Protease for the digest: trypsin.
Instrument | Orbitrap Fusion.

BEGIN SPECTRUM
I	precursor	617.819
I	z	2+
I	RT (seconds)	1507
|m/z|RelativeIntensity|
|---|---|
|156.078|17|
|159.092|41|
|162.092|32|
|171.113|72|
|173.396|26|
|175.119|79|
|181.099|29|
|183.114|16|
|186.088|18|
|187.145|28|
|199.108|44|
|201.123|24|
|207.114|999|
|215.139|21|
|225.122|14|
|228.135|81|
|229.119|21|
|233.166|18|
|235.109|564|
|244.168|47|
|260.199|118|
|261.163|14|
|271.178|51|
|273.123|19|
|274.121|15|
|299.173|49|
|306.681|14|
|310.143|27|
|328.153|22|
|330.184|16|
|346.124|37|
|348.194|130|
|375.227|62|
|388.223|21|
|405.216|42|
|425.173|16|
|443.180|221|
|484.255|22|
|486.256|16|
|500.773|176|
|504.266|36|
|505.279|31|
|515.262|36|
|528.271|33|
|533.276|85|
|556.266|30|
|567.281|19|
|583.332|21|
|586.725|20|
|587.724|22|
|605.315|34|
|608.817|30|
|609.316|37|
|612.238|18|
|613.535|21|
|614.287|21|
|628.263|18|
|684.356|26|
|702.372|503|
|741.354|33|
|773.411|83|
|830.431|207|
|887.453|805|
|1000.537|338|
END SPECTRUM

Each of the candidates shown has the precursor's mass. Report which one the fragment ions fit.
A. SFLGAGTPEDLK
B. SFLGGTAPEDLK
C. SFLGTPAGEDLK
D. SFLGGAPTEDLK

The peptide is SFLGGAPTEDLK (D). Matched b and y ions stand at 12 for A, 11 for B, 10 for C and 14 for D.

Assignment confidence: almost certain
Peaks accounted for: 171.11 internal-LG; 181.10 internal-PT-H2O; 186.09 internal-GGA; 199.11 internal-PT; 201.12 internal-DL-CO; 207.11 a2; 228.14 internal-LGG; 229.12 internal-DL; 233.17 internal-FL-CO; 235.11 b2; 260.20 y2; 261.16 internal-FL; 299.17 internal-LGGA; 310.14 internal-PTE-H2O; 328.15 internal-PTE; 330.18 b3-H2O; 346.12 internal-TED; 348.19 b3; 375.23 y3; 405.22 b4; 443.18 internal-PTED; 486.26 y4-H2O; 500.77 y10 2+; 504.27 y4; 505.28 a6; 515.26 b6-H2O; 533.28 b6; 556.27 internal-PTEDL; 605.32 y5; 608.82 parent-H2O 2+; 609.32 parent-NH3 2+; 684.36 y6-H2O; 702.37 y6; 773.41 y7; 830.43 y8; 887.45 y9; 1000.54 y10